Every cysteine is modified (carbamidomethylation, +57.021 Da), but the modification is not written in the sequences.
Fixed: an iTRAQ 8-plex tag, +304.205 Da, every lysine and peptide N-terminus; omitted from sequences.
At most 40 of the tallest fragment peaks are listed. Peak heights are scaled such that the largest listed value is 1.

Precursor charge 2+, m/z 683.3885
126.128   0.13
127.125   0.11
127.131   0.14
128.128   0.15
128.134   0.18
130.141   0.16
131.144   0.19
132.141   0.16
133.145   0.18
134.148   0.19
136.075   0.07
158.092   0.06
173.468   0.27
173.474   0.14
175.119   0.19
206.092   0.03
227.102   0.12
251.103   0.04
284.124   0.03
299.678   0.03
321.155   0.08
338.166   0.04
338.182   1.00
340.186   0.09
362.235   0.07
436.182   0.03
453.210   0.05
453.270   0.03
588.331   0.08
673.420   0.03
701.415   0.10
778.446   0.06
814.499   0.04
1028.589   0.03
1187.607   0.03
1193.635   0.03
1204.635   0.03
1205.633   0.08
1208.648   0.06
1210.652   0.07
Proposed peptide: GPELLVDYR
Reliability: 99%
Matched intensity: 46%; Backbone bonds with an ion: 7 of 8; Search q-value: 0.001; Protein: Casein kinase II subunit alpha (CKA1, P15790); Residues: 238-246; Species: Saccharomyces cerevisiae; Neutral mass: 1364.762 Da; Order taken from the database: P2-E3
Ions assigned: 136.075 -> immonium Y; 158.092 -> y(1)-NH3; 175.119 -> y(1); 227.102 -> internal PE; 321.155 -> y(2)-NH3; 338.182 -> y(2); 340.186 -> internal PEL; 362.235 -> b(1); 436.182 -> y(3)-NH3; 453.210 -> y(3); 453.270 -> internal PELL; 588.331 -> b(3); 673.420 -> a(4); 701.415 -> b(4); 778.446 -> y(6); 814.499 -> b(5); 1028.589 -> b(7)

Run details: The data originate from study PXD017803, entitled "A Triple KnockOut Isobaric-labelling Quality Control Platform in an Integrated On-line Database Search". Sample origin: Saccharomyces cerevisiae. The enzyme used for digestion was trypsin. The technique used to fragment the peptides was HCD.